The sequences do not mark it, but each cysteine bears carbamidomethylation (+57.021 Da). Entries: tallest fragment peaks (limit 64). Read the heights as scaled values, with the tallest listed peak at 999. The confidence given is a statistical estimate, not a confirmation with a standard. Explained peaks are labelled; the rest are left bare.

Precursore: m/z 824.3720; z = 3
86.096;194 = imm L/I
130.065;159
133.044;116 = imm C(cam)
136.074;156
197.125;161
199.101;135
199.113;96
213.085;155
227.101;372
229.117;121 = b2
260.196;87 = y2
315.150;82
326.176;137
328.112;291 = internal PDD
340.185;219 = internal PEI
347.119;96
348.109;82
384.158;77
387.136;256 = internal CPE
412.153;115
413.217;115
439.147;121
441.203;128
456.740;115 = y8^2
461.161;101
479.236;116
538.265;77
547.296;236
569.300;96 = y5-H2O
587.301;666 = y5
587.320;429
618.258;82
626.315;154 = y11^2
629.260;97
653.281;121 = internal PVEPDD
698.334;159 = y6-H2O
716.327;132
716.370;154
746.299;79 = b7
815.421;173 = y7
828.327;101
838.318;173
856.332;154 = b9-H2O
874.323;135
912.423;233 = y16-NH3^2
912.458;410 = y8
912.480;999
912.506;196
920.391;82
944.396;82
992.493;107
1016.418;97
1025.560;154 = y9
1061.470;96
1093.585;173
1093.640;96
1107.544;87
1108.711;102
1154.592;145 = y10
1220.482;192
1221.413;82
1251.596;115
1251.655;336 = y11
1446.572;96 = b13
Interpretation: LDSEEGDGAWCPEIPVEPDDLK (confidence 0.90)
Calculated mass: 2470.0846 Da | Mass error: +3.9 ppm | Matched intensity: 40% | Backbone bonds with an ion: 9 of 21 | From protein: Discoidin domain-containing receptor 2 (DDR2, Q16832) | Organism: Homo sapiens | Precursor neutral mass: 2470.094 Da

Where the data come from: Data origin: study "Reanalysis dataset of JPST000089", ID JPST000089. The sample was taken from Homo sapiens. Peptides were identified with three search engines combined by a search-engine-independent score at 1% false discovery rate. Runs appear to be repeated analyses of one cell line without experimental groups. Experimental condition: strain: TIG-120; material: dermal fibroblast cells. Peptides were generated by digestion with trypsin. Note that the instrument was TripleTOF 5600.